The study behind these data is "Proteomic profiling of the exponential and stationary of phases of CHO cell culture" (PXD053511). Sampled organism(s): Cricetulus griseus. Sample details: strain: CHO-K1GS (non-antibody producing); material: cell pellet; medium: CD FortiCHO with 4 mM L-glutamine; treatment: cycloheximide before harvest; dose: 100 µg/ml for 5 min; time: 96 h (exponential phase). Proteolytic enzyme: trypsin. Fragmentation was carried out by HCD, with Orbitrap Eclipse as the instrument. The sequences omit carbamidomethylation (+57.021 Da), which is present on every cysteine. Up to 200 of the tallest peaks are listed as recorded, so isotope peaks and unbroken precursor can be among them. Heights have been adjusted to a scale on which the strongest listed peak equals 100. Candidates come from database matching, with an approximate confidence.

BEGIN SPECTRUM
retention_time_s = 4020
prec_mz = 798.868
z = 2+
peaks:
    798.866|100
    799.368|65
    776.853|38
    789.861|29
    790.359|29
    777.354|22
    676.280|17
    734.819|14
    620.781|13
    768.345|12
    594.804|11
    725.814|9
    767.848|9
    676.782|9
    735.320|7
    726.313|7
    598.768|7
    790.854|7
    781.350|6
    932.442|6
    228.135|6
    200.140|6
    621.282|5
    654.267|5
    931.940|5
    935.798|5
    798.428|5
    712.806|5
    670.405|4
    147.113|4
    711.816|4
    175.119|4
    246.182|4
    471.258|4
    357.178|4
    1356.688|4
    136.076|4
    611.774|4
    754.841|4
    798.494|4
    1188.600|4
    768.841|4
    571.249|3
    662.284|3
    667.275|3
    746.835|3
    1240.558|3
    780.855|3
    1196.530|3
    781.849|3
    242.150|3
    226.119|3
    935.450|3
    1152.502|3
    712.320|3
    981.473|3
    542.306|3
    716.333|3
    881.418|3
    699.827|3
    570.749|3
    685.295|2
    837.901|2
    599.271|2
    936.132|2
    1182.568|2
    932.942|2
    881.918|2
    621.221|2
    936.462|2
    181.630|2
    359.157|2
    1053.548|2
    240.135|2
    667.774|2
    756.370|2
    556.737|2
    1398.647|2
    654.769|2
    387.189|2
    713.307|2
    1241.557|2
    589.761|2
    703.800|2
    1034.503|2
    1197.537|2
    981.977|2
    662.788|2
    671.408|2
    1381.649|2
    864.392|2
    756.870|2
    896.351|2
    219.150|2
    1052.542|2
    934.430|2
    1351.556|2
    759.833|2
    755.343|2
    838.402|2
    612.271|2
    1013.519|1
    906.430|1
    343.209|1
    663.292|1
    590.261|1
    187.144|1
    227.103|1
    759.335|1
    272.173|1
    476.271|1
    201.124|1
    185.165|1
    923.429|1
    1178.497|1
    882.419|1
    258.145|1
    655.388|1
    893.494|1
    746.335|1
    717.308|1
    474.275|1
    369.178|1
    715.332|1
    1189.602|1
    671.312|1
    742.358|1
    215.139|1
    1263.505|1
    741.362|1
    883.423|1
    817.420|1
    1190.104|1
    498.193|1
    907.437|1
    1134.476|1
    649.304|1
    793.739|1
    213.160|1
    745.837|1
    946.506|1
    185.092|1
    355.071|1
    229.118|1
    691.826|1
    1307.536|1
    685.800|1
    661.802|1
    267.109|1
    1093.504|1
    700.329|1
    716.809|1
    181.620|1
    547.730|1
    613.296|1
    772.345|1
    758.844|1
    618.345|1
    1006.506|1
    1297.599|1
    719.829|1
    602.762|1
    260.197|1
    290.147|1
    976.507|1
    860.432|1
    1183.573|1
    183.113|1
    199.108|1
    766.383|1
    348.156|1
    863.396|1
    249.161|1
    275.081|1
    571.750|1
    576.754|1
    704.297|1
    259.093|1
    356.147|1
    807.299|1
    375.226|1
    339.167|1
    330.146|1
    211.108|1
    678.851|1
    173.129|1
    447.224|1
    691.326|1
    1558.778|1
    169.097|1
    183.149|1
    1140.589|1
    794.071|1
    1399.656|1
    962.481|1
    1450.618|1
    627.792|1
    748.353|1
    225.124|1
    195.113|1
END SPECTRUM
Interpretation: none found
Observed mass: 1595.721 Da